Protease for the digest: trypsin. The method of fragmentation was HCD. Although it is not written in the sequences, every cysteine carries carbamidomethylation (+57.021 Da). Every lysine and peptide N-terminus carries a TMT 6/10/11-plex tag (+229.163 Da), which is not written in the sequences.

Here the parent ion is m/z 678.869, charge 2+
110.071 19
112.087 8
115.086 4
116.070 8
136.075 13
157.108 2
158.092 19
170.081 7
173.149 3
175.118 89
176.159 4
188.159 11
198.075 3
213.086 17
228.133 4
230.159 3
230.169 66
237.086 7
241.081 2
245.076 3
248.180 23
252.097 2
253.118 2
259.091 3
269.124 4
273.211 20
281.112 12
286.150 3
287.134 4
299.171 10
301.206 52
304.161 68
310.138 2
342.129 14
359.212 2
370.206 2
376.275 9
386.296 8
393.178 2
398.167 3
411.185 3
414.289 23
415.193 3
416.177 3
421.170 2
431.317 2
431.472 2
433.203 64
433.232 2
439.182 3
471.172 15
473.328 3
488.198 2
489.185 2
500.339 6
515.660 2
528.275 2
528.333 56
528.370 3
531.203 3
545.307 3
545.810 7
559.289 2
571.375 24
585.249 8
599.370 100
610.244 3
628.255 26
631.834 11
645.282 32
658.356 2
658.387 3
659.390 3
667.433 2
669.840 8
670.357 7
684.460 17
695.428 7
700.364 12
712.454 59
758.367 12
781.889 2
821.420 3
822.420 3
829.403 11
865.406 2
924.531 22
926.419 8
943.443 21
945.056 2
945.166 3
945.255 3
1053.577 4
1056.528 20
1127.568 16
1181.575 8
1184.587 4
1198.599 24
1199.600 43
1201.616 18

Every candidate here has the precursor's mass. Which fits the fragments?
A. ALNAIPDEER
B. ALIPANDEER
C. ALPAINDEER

The answer is A.

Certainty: 0.99
Fragment annotation:
112.09 → imm. R-17
157.11 → y1-18
158.09 → y1-17
175.12 → y1
213.09 → int(PD)
228.13 → int(LN)
230.17 → cleaved tag
241.08 → int(EE-18)
245.08 → int(DE)
259.09 → int(EE)
273.21 → a1
286.15 → y2-18
287.13 → y2-17
299.17 → int(LNA)
301.21 → b1
304.16 → y2
342.13 → int(PDE)
386.30 → a2
414.29 → b2
415.19 → y3-18
416.18 → y3-17
433.20 → y3
471.17 → int(PDEE)
500.34 → a3
528.33 → b3
531.20 → y4-17
571.38 → a4
599.37 → b4
628.26 → y5-17
645.28 → y5
670.36 → precursor-17(2+)
684.46 → a5
695.43 → b5-17
712.45 → b5
758.37 → y6
829.40 → y7
924.53 → b7
926.42 → y8-17
943.44 → y8
1053.58 → b8
1056.53 → y9